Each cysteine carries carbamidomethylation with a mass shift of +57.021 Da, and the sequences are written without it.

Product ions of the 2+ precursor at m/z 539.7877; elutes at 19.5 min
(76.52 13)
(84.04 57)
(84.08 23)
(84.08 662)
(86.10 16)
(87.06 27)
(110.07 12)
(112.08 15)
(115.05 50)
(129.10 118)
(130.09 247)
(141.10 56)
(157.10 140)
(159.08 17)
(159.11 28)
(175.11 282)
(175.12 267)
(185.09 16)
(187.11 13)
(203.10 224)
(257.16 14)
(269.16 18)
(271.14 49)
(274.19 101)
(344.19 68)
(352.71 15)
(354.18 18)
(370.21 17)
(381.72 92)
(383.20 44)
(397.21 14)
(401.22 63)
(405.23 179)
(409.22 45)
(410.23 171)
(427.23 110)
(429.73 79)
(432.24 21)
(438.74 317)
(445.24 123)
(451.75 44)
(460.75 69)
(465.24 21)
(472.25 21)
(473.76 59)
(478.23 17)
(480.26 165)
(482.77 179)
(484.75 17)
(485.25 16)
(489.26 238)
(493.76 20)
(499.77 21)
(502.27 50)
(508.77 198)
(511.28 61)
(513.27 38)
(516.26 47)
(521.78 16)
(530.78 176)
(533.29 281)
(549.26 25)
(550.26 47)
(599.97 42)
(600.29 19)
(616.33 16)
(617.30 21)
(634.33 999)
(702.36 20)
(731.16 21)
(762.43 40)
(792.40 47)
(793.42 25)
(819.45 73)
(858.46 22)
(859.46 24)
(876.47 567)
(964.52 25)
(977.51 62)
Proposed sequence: TTK[GG]TQMVR - 0.99
Formula: C43H79N15O15S
Calculated mass: 1077.5601 Da
Precursor error: +0.7 ppm
Bonds covered: 7 of 7
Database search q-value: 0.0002
Protein: ATP-dependent RNA helicase DHX58 (Dhx58, Q99J87)
Protein positions: 315-322
Species: Mus musculus
Peak labels:
- y1, 175.12
- y2, 274.19
- y3, 405.23
- y4, 533.29
- y5, 634.33
- y6, 876.47
- y6²⁺, 438.74
- y7, 977.51
- y7²⁺, 489.26
- b2, 203.10
- b3, 445.24
- y2-NH3, 257.16
- y4-NH3, 516.26
- y5-H2O, 616.33
- y5-NH3, 617.30
- y6-H2O, 858.46
- y6-H2O²⁺, 429.73
- y7-H2O²⁺, 480.26
- b2-H2O, 185.09
- b3-H2O, 427.23
- a2, 175.11
- prec-H2O²⁺, 530.78
- int(TK[GG]), 344.19
- int(K[GG]TQ), 472.25
- imm(Q-NH3), 84.04
- y6-H2O 13C, 859.46

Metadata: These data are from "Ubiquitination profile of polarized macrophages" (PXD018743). Sample species: Mus musculus. Sample details: material: macrophages; treatment: lipopolysaccharide; extract: K-ε-GG ubiquitin remnant peptide enrichment. Peptides were produced with trypsin as the protease. Setup: Q Exactive, HCD.